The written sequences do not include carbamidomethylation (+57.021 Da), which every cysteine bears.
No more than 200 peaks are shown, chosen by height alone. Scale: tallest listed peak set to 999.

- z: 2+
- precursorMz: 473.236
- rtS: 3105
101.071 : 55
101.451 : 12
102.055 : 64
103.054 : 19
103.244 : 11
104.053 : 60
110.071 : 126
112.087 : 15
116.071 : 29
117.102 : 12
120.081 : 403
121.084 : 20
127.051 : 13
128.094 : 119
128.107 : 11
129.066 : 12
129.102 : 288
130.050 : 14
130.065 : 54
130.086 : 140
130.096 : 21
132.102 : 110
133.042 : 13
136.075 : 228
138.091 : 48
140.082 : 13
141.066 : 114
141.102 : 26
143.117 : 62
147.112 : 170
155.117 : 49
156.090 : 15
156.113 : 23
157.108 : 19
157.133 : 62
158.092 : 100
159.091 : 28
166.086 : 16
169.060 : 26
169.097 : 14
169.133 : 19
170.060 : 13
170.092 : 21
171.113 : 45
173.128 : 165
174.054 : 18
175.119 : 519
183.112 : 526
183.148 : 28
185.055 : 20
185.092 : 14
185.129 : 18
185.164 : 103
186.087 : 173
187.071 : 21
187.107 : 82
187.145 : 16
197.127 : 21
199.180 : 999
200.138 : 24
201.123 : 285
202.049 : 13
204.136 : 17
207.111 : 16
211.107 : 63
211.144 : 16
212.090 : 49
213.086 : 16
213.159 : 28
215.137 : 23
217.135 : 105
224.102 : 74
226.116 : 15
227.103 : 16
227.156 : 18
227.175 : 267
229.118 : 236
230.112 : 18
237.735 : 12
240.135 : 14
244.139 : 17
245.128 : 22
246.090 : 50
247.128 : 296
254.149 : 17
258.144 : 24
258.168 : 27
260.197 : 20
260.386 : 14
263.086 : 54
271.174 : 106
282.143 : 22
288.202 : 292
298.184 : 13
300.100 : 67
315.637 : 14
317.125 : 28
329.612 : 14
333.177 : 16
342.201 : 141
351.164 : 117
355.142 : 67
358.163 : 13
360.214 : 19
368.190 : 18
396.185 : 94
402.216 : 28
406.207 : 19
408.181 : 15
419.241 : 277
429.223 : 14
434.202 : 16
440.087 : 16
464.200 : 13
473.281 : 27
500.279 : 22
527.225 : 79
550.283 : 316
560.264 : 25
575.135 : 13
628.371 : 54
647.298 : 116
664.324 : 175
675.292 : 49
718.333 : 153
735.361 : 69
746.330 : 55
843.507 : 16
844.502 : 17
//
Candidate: (-17.03)-QVANMMIR - almost certain, 99%
Monoisotopic mass: 944.4572 Da | Cleavages seen: 6 of 7 | Precursor neutral mass: 944.457 Da
Ion assignments: [(101.071, "Imm-Q"), (104.053, "Imm-M"), (112.087, "Imm-R-NH3"), (157.108, "y1-H2O"), (158.092, "y1-NH3"), (175.119, "y1"), (183.112, "a2"), (211.107, "b2"), (254.149, "a3"), (271.174, "y2-NH3"), (282.143, "b3"), (288.202, "y2"), (317.125, "ANM internal"), (368.190, "a4"), (396.185, "b4"), (402.216, "y3-NH3"), (419.241, "y3"), (527.225, "b5"), (550.283, "y4"), (647.298, "y5-NH3"), (664.324, "y5"), (718.333, "y6-NH3"), (735.361, "y6")]

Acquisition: Taxonomy: Homo sapiens. Experimental condition: strain: SW480; material: cells; health: colon carcinoma; treatment: KP1339; extract: cytoplasmic fraction; method: Q Exactive shotgun proteomics. The protease here was trypsin. Fragmentation = HCD.